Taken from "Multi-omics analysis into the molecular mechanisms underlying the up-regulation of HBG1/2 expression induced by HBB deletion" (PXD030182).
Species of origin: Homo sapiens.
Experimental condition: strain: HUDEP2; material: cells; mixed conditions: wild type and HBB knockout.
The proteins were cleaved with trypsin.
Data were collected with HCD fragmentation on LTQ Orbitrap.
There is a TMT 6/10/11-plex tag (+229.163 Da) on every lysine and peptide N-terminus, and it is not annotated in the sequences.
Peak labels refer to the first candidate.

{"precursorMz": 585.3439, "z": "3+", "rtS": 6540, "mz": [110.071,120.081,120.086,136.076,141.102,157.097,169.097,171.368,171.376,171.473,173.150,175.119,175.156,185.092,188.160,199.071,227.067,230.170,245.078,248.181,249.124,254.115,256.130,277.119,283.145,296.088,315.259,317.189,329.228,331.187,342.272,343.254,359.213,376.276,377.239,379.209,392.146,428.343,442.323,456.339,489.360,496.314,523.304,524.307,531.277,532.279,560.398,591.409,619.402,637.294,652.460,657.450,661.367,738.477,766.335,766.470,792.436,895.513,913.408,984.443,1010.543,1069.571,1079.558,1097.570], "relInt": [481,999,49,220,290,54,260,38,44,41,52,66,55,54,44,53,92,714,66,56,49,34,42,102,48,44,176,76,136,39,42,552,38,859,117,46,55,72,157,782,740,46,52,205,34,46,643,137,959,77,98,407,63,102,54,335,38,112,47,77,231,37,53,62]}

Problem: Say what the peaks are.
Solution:
376.276: y1 +K
489.360: y2 +L
560.398: y3 +A
657.450: y4 +P
329.228: y4²⁺
379.209: y8³⁺
343.254: b1 +L
456.339: b2 +L
619.402: b3 +Y
766.470: b4 +F
895.513: b5 +E
1010.543: b6 +D
1097.570: b7 +S
1079.558: b7-H2O
315.259: a1
428.343: a2
591.409: a3
738.477: a4
1069.571: a7
141.102: internal-PA-CO
157.097: internal-SP-CO
169.097: internal-PA
185.092: internal-SP
227.067: internal-ED-H2O
245.078: internal-ED
249.124: internal-FE-CO
256.130: internal-SPA
277.119: internal-FE
392.146: internal-FED
120.081: imm F
136.076: imm Y
230.170: intact tag

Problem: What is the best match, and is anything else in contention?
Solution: LLYFEDSPALK (prob. 0.99)